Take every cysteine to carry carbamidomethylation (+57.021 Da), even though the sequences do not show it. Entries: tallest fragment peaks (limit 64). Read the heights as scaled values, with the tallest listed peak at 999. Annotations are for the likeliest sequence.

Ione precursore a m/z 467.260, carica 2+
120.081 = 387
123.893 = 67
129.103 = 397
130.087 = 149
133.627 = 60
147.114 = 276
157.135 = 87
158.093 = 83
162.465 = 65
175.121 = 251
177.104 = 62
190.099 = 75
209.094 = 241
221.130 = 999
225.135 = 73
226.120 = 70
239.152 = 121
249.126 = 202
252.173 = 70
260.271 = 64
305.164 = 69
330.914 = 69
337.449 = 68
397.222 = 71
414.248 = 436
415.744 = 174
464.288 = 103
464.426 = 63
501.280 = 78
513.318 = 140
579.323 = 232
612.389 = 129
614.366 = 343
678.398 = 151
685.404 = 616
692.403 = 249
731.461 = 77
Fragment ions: y1 +R 175.121 | y4 +PAA 414.248 | y5 +V 513.318 | y6 +T 614.366 | y7 +A 685.404 | b2 +TF 249.126 | y1-NH3 158.093 | y4-NH3 397.222 | a2 221.130 | imm(F) 120.081
Proposed peptide: TFATVPAAR (confidence 99%)
PTMs: none
Chemical formula: C42H68N12O12
Calculated monoisotopic mass: 932.5080 Da
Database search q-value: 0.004
Protein: Dynein heavy chain, cytoplasmic (LOC113503403, A0A7E5WLB6)
Species: Trichoplusia ni
Order not fixed by the main ion series: T1-F2, P6-A8

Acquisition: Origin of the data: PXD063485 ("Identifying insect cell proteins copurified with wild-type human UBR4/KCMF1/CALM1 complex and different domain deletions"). The sample under study is from Trichoplusia ni. Conditions of this sample: strain: High Five cells; material: purified recombinant human UBR4/KCMF1/CALM1 complex with copurified insect proteins; extract: HisTrap affinity and size-exclusion purification. Digestion enzyme: trypsin. How were the spectra acquired? On Orbitrap Exploris 480, using HCD.